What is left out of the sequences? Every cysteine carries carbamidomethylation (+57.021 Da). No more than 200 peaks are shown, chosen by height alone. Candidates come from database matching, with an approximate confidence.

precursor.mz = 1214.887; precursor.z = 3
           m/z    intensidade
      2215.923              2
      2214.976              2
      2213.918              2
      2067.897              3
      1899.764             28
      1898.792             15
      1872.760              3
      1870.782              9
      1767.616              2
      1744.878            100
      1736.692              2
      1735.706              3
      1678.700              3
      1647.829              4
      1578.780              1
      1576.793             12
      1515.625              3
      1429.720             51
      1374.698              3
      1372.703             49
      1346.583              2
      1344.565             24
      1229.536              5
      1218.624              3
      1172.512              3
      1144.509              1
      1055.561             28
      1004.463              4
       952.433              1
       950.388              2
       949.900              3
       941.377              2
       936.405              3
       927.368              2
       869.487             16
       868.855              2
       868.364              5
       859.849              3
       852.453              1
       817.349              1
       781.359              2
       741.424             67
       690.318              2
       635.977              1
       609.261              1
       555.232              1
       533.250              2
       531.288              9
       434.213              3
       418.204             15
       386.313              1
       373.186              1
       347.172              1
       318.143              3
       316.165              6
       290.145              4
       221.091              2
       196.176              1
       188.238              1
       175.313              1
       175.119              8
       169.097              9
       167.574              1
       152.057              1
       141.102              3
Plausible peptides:
- YGGRPSYGGGGYGN(deam)GGGYGYPAFGPGYWQPLIQDR, almost certain
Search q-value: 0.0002
Organism: Caenorhabditis elegans
Precursor neutral mass: 3641.639 Da
Stretches of unproven order: Y1-G2, G3-R4, P5-Y7, G11-Y12, P25-G26, P30-L31
Assignments: {"141.102": "int. PA-28", "169.097": "int. PA", "175.119": "y1", "221.091": "b2", "290.145": "y2", "316.165": "int. PAF", "318.143": "int. GYP", "373.186": "int. PAFG", "418.204": "y3", "434.213": "b4", "531.288": "y4", "741.424": "y6", "781.359": "b7", "852.453": "y7-17", "859.849": "b19-17^2+", "868.364": "b19^2+", "869.487": "y7", "941.377": "b20-17^2+", "949.900": "b20^2+", "952.433": "b10", "1055.561": "y8", "1144.509": "a12", "1172.512": "b12", "1218.624": "y9", "1229.536": "b13", "1344.565": "b14", "1372.703": "y11", "1429.720": "y12", "1515.625": "b17", "1576.793": "y13", "1647.829": "y14", "1678.700": "b18", "1735.706": "b19", "1744.878": "y15", "1870.782": "a20", "1898.792": "b20", "2213.918": "b23"}

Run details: organism=Caenorhabditis elegans. Sample details: material: whole worm lysate, RNA bait pulldown; time: gravid adult; medium: NGM plates with E. coli HB101. The enzyme used for digestion was trypsin. Mass spectrometer: Q Exactive. Processing: isotope clusters collapsed and converted to charge 1; other peaks left as measured.